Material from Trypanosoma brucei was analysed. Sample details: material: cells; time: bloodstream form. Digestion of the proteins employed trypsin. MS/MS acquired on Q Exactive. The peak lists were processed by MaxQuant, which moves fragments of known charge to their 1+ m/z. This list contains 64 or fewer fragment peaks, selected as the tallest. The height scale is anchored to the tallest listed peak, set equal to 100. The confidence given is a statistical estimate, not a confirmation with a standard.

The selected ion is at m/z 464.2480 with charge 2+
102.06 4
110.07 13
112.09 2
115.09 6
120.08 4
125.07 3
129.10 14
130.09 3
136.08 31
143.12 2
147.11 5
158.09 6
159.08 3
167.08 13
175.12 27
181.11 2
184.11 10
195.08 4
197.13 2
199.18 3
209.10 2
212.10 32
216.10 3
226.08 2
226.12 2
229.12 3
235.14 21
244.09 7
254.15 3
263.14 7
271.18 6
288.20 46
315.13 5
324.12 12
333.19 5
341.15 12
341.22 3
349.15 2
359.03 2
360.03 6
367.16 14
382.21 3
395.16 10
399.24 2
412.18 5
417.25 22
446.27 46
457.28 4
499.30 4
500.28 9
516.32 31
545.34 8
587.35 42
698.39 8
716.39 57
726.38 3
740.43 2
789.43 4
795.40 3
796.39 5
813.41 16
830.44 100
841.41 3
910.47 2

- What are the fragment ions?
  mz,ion
830.44,y7
716.39,y6
288.20,y2
587.35,y5
212.10,b2
516.32,y4
175.12,y1
417.25,y3
813.41,y7-NH3
324.12,b3-NH3
341.15,b3
395.16,b4-NH3
184.11,a2
698.39,y6-H2O
244.09,internal-NE
271.18,y2-NH3
158.09,y1-NH3
412.18,b4
315.13,internal-NEA
102.06,Imm-E
195.08,b2-NH3
229.12,internal-VE
216.10,internal-NE-CO
399.24,y3-H2O
112.09,Imm-R-NH3
226.08,internal-NE-H2O

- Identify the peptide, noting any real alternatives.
  PNEAVEIR (confident, 99%)

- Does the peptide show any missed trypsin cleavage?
  Missed cleavages: none.